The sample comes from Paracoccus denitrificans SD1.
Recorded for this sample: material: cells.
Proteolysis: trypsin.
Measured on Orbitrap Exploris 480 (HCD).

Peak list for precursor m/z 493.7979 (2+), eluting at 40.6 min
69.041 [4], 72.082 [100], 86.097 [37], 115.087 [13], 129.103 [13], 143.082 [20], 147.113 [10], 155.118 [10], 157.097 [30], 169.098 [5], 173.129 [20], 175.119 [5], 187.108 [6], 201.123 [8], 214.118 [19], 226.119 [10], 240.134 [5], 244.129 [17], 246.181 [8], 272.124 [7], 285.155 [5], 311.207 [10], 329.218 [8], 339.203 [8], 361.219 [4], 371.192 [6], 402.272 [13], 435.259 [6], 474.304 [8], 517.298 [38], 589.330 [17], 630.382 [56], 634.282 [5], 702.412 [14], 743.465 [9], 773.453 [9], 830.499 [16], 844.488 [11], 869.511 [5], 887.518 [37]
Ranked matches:
1. VGSIIN[+0.9840]GVVK [almost certain, 99%]
Modifications: deamidation on N6 | Calculated monoisotopic mass: 985.5808 Da | Cleavages seen: 8 of 9 | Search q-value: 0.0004 | Source protein: Transcription termination/antitermination protein NusA (nusA, A1B585) | Protein's organism: Paracoccus denitrificans | Neutral mass: 985.581 Da | Residues the ladder does not order: G7-V8
Labelled peaks: {"147.113": "y1", "246.181": "y2", "402.272": "y4", "517.298": "y5", "630.382": "y6", "743.465": "y7", "830.499": "y8", "887.518": "y9", "157.097": "b2", "244.129": "b3", "869.511": "y9-H2O", "435.259": "y9-H2O++", "226.119": "b3-H2O", "339.203": "b4-H2O", "129.103": "a2", "173.129": "int. SI-CO", "201.123": "int. SI", "272.124": "int. N[+0.9840]GV", "371.192": "int. N[+0.9840]GVV", "72.082": "imm V", "86.097": "imm L/I"}